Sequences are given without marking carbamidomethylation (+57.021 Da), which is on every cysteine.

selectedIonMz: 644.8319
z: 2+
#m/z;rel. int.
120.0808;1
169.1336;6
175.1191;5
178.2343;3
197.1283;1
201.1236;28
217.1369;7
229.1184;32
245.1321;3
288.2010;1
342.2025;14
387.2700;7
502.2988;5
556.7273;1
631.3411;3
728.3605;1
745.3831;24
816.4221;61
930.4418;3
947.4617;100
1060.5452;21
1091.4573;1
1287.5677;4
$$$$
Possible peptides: {"DLIMANEDVLR": 0.99}
Formula: C54H93N15O19S | Monoisotopic mass: 1287.6493 Da | Explained intensity: 95% | Bonds covered: 9 of 10
Peak annotations: y1 = 175.1191, y2 = 288.2010, y3 = 387.2700, y4 = 502.2988, y5 = 631.3411, y6 = 745.3831, y7 = 816.4221, y8 = 947.4617, y9 = 1060.5452, b2 = 229.1184, b3 = 342.2025, y6-NH3 = 728.3605, y8-NH3 = 930.4418, a2 = 201.1236, int(IM-CO) = 217.1369, int(IM) = 245.1321

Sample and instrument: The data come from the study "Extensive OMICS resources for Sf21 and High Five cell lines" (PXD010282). The study covers Spodoptera frugiperda and Trichoplusia ni. Recorded for this sample: strain: High Five; material: cells; extract: tryptic peptides, high pH reversed-phase prefractionated; method: MaxQuant Andromeda peak list, HCD FTMS. Digestion was done with trypsin. The peak lists were processed by MaxQuant, which moves fragments of known charge to their 1+ m/z.